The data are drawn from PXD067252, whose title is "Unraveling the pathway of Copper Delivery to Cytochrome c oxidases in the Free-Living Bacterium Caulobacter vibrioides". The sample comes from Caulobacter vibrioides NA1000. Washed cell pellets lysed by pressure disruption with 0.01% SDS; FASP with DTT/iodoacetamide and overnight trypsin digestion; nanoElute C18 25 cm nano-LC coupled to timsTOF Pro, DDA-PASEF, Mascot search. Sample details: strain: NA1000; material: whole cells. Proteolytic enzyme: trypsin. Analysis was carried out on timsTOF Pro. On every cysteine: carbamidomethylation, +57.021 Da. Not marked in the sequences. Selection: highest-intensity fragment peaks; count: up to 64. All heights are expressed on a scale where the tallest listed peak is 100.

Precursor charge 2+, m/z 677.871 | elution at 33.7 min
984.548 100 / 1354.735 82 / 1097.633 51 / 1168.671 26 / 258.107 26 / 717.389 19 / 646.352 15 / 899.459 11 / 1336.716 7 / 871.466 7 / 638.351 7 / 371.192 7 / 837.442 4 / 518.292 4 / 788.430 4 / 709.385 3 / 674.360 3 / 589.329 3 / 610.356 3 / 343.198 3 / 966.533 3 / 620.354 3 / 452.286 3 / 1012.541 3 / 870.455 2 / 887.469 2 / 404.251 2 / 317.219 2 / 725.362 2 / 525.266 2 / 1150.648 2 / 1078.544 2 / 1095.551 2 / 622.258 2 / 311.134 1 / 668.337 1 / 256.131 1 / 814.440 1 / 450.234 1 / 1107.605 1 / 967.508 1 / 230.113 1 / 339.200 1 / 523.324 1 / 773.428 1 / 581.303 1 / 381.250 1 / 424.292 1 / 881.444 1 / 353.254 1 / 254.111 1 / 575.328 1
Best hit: DAAILT[Dehydrated]AAGANSGLK
Reliability: 90%
PTMs: dehydration on T6; Protein: OmpW family outer membrane cation channel (ompW, A0A0H3C811); Residues: 46-60; Order not fixed by the main ion series: L14-K15
Assigned peaks: 984.548 [y11], 1354.735 [precursor], 1097.633 [y12], 1168.671 [y13], 258.107 [b3], 717.389 [y8], 646.352 [y7], 871.466 [y10], 638.351 [b7], 371.192 [b4], 837.442 [b10], 518.292 [y5], 788.430 [y9], 709.385 [b8], 589.329 [y6], 610.356 [a7], 343.198 [a4], 966.533 [y11-H2O], 620.354 [y14^2+], 404.251 [y4], 317.219 [y3], 1150.648 [y13-H2O], 1095.551 [b13], 967.508 [y11-NH3], 230.113 [a3], 339.200 [LT[Dehydrated]AA internal], 381.250 [AILT[Dehydrated] internal]